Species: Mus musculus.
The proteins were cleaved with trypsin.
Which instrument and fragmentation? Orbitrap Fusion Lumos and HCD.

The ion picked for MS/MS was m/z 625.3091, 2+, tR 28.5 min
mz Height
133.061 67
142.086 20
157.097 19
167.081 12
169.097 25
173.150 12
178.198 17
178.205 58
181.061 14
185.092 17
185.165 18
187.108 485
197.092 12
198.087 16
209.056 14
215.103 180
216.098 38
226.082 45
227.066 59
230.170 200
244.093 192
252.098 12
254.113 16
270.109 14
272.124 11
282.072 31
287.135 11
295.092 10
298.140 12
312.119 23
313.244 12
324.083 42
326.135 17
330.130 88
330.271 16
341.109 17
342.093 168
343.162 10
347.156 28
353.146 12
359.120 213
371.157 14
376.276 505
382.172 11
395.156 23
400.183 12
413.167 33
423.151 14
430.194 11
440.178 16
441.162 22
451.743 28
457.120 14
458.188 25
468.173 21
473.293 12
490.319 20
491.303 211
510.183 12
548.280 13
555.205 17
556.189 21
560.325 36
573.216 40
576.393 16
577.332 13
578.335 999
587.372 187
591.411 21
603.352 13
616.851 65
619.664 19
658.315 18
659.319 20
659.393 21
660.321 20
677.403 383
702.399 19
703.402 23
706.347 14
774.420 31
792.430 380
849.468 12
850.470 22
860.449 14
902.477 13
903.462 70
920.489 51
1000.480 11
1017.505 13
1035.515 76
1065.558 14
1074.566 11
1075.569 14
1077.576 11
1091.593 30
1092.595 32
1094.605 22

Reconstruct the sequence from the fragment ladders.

With m/z 625.3091 and charge 2+, the precursor has a neutral mass of 1248.604 Da.

From a start of water plus a proton (19.018), the y ions read from the C-terminal end:
y1 376.276: +357.258 = K(+229.16)
y2 491.303: +115.027 = D
y3 578.335: +87.032 = S
y4 677.403: +99.068 = V
y5 792.430: +115.027 = D
y6 920.489: +128.059 = Q
y7 1035.515: +115.026 = D
From the last y ion up to MH+: 214.10 = possibly D + V (order not shown)

In the b series, reading runs from the N-terminus and begins at a proton (1.007):
b2 215.103: +214.096 = possibly D + V (order not shown)
b3 330.130: +115.027 = D
b4 458.188: +128.058 = Q
b5 573.216: +115.028 = D

Partial sequence: (214.096 Da)DQDVSDK[+229.1629].

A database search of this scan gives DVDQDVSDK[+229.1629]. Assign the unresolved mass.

The gap of 214.096 is DV, calculated 214.095.
Calculated mass 1248.604 Da; observed 1248.604 Da.

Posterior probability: 0.99
Peak annotations:
  187.108 a2+
  197.092 b2-H2O+
  215.103 b2+
  216.098 int DQ-CO
  230.170 intact tag
  244.093 int DQ
  312.119 b3-H2O+
  330.130 b3+
  343.162 int VDQ
  359.120 int DQD
  376.276 y1+
  430.194 a4+
  440.178 b4-H2O+
  441.162 b4-NH3+
  451.743 y6-H2O++
  458.188 b4+
  473.293 y2-H2O+
  491.303 y2+
  555.205 b5-H2O+
  556.189 b5-NH3+
  560.325 y3-H2O+
  573.216 b5+
  578.335 y3+
  659.393 y4-H2O+
  677.403 y4+
  774.420 y5-H2O+
  792.430 y5+
  902.477 y6-H2O+
  903.462 y6-NH3+
  920.489 y6+
  1017.505 y7-H2O+
  1035.515 y7+